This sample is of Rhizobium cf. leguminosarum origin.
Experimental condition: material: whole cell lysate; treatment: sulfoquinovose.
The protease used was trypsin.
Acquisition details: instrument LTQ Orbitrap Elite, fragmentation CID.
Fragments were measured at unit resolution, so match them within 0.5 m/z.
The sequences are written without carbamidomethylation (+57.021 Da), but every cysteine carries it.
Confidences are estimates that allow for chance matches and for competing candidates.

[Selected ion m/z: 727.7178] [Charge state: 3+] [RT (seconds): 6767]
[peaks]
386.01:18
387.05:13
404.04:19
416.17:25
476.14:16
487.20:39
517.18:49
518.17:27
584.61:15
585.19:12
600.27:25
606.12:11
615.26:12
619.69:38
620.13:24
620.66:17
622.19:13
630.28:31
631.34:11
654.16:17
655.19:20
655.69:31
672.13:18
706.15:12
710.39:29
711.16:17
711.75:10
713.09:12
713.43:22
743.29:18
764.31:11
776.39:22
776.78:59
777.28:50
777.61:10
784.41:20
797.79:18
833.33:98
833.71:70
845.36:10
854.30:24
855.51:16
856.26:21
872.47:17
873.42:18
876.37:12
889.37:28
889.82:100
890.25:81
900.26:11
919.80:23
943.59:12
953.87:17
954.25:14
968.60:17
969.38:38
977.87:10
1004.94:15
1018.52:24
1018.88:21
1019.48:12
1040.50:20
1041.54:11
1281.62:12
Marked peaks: y3 = 404.04, y4 = 517.18, y5 = 630.28, y6 = 743.29, y7 = 872.47, y8 = 943.59, y14++ = 784.41, b10++ = 584.61, b11++ = 619.69, b12++ = 655.69, b14++ = 776.78, b15++ = 833.33, b16++ = 889.82, b17++ = 953.87, y5 iso1 = 631.34
Candidate sequences: {"ELFHSDPVIEAAELLLQEK": "99%"}
Modified residues: none
Formula: C99H157N23O32
Monoisotopic mass: 2180.1365 Da
Bonds covered: 9 of 18
Neutral mass: 2180.132 Da
Stretches of unproven order: E1-S5, D6-E10, E18-K19